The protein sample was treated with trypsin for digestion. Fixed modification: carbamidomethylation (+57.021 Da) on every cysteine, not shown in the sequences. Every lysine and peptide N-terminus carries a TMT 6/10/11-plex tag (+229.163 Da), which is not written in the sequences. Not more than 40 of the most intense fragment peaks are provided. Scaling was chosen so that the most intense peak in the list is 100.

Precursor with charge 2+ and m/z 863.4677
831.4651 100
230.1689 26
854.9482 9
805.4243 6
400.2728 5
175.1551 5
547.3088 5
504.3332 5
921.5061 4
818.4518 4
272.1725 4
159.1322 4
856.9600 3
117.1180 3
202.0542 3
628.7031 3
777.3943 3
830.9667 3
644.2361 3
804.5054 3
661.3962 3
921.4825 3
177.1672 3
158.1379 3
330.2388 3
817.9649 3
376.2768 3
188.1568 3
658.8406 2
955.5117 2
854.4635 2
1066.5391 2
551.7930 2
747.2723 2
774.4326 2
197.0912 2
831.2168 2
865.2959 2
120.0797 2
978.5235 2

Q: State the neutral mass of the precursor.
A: The neutral mass is 1724.921 Da, from (m/z − 1.00728) × 2.

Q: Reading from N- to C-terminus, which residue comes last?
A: Lysine, written K.

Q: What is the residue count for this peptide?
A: A total of 12 residues.

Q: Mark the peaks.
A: 376.2768 y1, 504.3332 y3, 805.4243 y6, 1066.5391 y8, 400.2728 b2, 547.3088 b3, 774.4326 b5, 921.5061 b6, 978.5235 b7, 831.4651 precursor-CH4SO^2+, 854.4635 precursor-H2O^2+, 854.9482 precursor-NH3^2+, 120.0797 imm. F, 230.1689 cleaved tag

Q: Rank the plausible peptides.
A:
1. VAM[+15.9949]INFGEDAGK 0.99

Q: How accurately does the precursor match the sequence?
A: Against the calculated m/z of 863.4659, the error is +2.1 ppm.

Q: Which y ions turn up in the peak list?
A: y1, y3, y6 and y8.

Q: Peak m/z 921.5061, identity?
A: Ion: b6. m/z: 921.5061. Corresponds to the first 6 residues (VAMINF), charge 1+.